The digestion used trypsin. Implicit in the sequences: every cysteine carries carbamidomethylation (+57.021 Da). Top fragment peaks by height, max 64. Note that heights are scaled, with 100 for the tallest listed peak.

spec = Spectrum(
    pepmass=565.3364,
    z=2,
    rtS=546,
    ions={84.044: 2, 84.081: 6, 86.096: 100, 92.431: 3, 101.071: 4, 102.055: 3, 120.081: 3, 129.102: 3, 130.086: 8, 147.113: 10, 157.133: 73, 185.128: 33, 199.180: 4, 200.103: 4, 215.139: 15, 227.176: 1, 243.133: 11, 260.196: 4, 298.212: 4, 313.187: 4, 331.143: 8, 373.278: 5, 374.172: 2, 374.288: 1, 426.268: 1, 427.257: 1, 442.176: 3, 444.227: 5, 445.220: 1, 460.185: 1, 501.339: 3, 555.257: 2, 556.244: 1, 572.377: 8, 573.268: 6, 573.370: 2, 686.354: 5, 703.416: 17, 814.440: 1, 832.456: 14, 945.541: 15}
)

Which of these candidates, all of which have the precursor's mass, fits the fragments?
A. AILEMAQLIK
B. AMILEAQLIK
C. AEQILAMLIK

A
Matches (b and y ions) = 11 for A, 5 for B and 3 for C.

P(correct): 99%
Marked peaks: 84.044 -> Imm-E-H2O | 84.081 -> Imm-K-NH3 | 86.096 -> Imm-L/I | 101.071 -> Imm-Q | 102.055 -> Imm-E | 129.102 -> y1-H2O | 130.086 -> y1-NH3 | 147.113 -> y1 | 157.133 -> a2 | 185.128 -> b2 | 199.180 -> int IL-CO | 200.103 -> int AQ | 215.139 -> int LE-CO | 227.176 -> int IL | 243.133 -> int LE | 260.196 -> y2 | 298.212 -> b3 | 313.187 -> int AQL | 331.143 -> int MAQ | 373.278 -> y3 | 374.172 -> int LEM | 426.268 -> int AQLI | 427.257 -> b4 | 444.227 -> int MAQL | 460.185 -> int EMAQ | 501.339 -> y4 | 572.377 -> y5 | 703.416 -> y6 | 832.456 -> y7 | 945.541 -> y8